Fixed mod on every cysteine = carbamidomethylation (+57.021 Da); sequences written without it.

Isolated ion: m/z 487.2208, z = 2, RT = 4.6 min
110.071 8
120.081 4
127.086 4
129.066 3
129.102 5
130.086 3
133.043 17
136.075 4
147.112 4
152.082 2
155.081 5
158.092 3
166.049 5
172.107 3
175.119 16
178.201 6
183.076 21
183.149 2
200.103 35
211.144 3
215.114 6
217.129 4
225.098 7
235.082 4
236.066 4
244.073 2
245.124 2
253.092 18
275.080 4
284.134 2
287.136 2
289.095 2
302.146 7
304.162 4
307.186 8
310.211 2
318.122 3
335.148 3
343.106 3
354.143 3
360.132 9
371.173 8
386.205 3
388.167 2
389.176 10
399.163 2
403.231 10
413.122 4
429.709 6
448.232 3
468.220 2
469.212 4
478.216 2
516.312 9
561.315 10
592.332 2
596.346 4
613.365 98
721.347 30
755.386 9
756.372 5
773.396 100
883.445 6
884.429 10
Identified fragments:
721.347,y5+
253.092,b2+
133.043,immonium C(cam)
175.119,y1+
561.315,y4+
110.071,immonium H
225.098,a2+
429.709,y6++
235.082,b2-H2O+
413.122,b3+
158.092,y1-NH3+
448.232,y3+
318.122,y2-NH3+
335.148,y2+
478.216,p-H2O++
Possible sequences:
* DHCLLCR (near certain)
Calculated monoisotopic mass: 972.4270 Da | Matched intensity: 23% | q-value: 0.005

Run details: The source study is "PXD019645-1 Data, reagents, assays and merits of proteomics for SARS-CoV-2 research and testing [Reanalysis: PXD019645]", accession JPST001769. Protease: trypsin. Instrument used: Orbitrap Fusion Lumos.